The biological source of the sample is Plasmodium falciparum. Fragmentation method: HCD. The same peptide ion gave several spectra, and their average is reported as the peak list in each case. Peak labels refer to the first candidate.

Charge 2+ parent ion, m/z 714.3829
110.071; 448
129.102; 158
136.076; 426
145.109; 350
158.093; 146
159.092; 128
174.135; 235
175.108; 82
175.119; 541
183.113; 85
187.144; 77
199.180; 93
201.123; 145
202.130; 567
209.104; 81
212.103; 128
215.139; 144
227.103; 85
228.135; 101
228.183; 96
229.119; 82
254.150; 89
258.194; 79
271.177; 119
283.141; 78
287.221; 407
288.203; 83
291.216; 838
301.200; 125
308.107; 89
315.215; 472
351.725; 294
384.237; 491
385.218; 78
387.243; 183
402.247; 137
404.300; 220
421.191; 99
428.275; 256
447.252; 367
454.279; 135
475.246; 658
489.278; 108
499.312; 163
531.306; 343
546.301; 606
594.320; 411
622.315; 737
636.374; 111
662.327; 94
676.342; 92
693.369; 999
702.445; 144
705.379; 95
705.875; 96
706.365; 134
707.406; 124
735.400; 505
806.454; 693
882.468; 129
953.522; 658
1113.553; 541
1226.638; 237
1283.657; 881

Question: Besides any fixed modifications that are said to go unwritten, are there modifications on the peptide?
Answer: Yes. Modification(s): an iTRAQ 4-plex tag on the N-terminus and carbamidomethylation on C3.

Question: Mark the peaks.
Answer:
* 145.109 = cleaved tag
* 158.093 = y1-NH3+
* 174.135 = a1+
* 175.119 = y1+
* 202.130 = b1+
* 228.135 = int. NL
* 271.177 = y2-NH3+
* 287.221 = a2+
* 288.203 = y2+
* 308.107 = int. C(+57.02)F
* 315.215 = b2+
* 384.237 = y3-H2O+
* 385.218 = y3-NH3+
* 402.247 = y3+
* 421.191 = int. LC(+57.02)F
* 447.252 = a3+
* 475.246 = b3+
* 489.278 = y4+
* 546.301 = y5+
* 594.320 = a4+
* 622.315 = b4+
* 676.342 = y6-NH3+
* 693.369 = y6+
* 705.379 = prec-H2O++
* 705.875 = prec-NH3++
* 706.365 = prec-NH3++ isotope
* 707.406 = a5+
* 735.400 = b5+
* 806.454 = y7+
* 882.468 = b6+
* 953.522 = y8+
* 1113.553 = y9+
* 1226.638 = y10+

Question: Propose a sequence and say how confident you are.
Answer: (+144.10)-GLC(+57.02)FLFGSNLR
Probability: 0.99

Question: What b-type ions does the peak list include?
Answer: b1, b2, b3, b4, b5 and b6.

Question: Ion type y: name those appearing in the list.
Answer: y1, y2, y3, y4, y5, y6, y7, y8, y9 and y10.

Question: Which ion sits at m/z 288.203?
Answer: m/z 288.203 = y2+; the last 2 residues (LR), charge 1+.